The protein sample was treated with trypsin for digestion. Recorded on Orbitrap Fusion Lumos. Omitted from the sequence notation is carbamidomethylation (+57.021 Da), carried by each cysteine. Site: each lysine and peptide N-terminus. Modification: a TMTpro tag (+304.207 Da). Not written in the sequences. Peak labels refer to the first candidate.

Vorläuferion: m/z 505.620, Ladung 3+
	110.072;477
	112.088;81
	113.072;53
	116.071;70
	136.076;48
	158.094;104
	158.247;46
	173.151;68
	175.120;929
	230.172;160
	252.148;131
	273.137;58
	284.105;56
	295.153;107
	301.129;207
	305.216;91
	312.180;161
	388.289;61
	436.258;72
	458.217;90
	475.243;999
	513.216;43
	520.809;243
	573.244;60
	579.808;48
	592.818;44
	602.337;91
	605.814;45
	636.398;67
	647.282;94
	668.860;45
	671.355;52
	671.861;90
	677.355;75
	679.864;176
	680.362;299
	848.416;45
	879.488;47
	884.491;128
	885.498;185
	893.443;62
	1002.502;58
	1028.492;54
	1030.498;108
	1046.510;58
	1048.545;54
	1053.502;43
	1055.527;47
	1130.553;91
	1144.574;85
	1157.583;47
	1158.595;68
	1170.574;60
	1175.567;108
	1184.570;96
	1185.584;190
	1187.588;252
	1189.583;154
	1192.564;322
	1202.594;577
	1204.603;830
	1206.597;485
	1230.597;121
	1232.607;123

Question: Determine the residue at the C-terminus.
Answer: Arginine (R)

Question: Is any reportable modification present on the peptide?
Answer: Modifications to report: none.

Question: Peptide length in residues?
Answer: The peptide has 7 residues.

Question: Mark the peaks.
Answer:
  110.072 H immonium
  112.088 R-NH3 immonium
  136.076 Y immonium
  158.094 y1-NH3
  175.120 y1
  295.153 y2-NH3
  305.216 whole tag
  312.180 y2
  436.258 b1
  458.217 y3-NH3
  475.243 y3
  520.809 b4++
  573.244 y4-NH3
  602.337 b5++
  647.282 y5

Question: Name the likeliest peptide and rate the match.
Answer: MKGDYHR
Conf.: 99%
Not ruled out: none in contention

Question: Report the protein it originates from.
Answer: 14-3-3 protein epsilon (Ywhae, P62259), residues 124 to 130.

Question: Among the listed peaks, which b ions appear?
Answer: b1, b4 and b5.

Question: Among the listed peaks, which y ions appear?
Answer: y1, y2, y3 and y5.